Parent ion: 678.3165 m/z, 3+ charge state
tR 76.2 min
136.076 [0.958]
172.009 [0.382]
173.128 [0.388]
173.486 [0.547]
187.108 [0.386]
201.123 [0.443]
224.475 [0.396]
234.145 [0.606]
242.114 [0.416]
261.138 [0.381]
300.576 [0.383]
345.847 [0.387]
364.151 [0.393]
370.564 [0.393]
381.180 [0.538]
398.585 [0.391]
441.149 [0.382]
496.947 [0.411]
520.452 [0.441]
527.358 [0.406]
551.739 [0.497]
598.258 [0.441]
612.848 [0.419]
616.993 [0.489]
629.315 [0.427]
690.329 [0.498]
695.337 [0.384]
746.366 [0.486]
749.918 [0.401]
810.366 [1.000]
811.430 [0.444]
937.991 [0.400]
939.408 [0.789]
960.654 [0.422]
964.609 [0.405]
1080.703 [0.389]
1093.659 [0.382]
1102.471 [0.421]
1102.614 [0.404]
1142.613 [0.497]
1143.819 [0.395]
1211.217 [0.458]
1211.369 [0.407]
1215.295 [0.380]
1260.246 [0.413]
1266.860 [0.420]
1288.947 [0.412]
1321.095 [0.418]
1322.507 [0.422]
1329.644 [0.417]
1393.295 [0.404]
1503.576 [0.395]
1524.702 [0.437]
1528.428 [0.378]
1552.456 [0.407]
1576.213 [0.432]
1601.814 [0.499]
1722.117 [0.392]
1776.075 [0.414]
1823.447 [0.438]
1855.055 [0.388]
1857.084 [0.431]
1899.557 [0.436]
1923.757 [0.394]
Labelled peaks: 234.145 -> y2 +SK, 381.180 -> y3 +M[+15.9949], 810.366 -> y7, 939.408 -> y8 +E, 1102.471 -> y9 +Y, 551.739 -> y9(2+), 187.108 -> b2 +VS, 690.329 -> b7, 364.151 -> y3-17, 746.366 -> y7-64, 136.076 -> immonium Y
ID: VSLDTSSIQYESDNLM[+15.9949]SK, 90%
Mods: oxidation on M16
Chemical formula: C84H137N21O35S
Precursor error: -1.5 ppm
Explained intensity: 23%
Backbone bonds with an ion: 7 of 17
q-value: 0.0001
Observed mass: 2031.928 Da
Order not fixed by the main ion series: V1-S2, L3-S7, I8-Q9, S12-L15, S17-K18

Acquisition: Biological source: Chlamydomonas reinhardtii. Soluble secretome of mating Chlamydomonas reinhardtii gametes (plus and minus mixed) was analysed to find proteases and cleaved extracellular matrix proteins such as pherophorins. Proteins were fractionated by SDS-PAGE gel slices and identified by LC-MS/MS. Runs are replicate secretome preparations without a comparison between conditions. Experimental condition: material: soluble secretome of mating gametes; extract: SDS-PAGE gel slice, tryptic digest. The peptides result from digestion with trypsin. Acquisition instrument: Orbitrap Fusion.